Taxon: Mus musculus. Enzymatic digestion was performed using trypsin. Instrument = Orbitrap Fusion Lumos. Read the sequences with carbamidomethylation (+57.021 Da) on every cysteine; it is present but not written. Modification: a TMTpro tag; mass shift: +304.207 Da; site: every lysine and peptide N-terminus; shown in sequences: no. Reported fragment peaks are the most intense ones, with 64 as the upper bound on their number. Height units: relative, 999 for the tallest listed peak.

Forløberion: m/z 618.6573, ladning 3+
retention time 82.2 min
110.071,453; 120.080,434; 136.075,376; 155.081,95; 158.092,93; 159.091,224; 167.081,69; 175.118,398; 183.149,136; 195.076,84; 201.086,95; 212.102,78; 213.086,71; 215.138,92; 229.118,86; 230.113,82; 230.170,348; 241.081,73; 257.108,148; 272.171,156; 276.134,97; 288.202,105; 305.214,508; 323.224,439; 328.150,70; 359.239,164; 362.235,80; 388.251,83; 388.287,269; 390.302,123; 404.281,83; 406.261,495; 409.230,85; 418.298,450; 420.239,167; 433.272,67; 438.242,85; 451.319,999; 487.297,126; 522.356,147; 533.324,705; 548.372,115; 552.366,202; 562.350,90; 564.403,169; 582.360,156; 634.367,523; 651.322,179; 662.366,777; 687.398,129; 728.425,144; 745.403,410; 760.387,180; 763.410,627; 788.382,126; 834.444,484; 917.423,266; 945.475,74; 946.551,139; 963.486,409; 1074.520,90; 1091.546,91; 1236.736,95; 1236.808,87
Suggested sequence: LDETQEAEFQALR
Probability correct: 99%
Modified residues: only the fixed ones
Elemental formula: C74[13C]7H129N19[15N]2O28
Theoretical neutral mass: 1852.9491 Da
Explained intensity: 48%
Precursor neutral mass: 1852.950 Da
Order not fixed by the main ion series: none
Explained peaks: 175.118 = y1, 288.202 = y2, 359.239 = y3, 487.297 = y4, 634.367 = y5, 834.444 = y7, 963.486 = y8, 418.298 = b1, 533.324 = b2, 662.366 = b3, 763.410 = b4, 1091.546 = b7, 158.092 = y1-NH3, 945.475 = y8-H2O, 745.403 = b4-H2O, 1074.520 = b7-NH3, 390.302 = a1, 201.086 = int(EA), 212.102 = int(TQ-H2O), 230.113 = int(TQ), 276.134 = int(FQ), 120.080 = imm(F), 305.214 = intact tag